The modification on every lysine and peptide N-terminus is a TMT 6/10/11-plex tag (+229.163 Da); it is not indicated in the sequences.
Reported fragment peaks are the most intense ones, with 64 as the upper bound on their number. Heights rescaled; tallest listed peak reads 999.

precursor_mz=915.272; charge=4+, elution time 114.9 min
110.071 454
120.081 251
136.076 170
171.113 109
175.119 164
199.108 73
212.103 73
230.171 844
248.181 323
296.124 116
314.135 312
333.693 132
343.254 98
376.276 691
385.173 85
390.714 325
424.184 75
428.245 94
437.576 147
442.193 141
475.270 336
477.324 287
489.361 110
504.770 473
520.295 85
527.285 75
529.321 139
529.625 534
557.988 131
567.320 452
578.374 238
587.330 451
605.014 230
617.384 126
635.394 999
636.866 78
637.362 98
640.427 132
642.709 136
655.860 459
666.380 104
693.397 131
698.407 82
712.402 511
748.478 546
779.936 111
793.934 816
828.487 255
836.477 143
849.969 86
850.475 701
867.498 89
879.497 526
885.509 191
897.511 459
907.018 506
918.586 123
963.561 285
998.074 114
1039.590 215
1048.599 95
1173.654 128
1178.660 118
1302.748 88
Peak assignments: 110.071 H immonium; 136.076 Y immonium; 171.113 int GI; 199.108 int PT; 230.171 tag ion; 296.124 int PTD-H2O; 314.135 int PTD; 376.276 y1+; 385.173 int PTDA; 437.576 b7+++; 442.193 int PTDAG; 475.270 b8+++; 477.324 y2+; 529.625 b9+++; 567.320 b10+++; 578.374 y3+; 587.330 b3+; 605.014 b11+++; 617.384 y4-H2O+; 635.394 y4+; 642.709 b12+++; 655.860 b7++; 712.402 b8++; 748.478 y5+; 793.934 b9++; 850.475 b10++; 907.018 b11++; 918.586 y7+; 963.561 b12++; 998.074 b13-H2O++; 1048.599 b14-H2O++; 1173.654 b6+; 1178.660 b16++; 1302.748 y11+
Shortlist:
* EIDKNDHLYILLSTLEPTDAGILGTTK (confidence 0.99)
Modifications: only the fixed ones
Formula: C156[13C]12H276N35[15N]3O51
Intensity explained: 69%
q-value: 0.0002
Protein match: Melanoma-associated antigen D2 (MAGED2, Q9UNF1)
Position in protein: 338-364
Measured neutral mass: 3657.059 Da

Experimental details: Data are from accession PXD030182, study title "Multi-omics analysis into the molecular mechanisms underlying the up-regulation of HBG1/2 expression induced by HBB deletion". Species sampled: Homo sapiens. Experimental condition: strain: HUDEP2; material: cells; mixed conditions: wild type and HBB knockout. Proteolytic enzyme: trypsin. Precursors were fragmented using HCD; instrument: LTQ Orbitrap.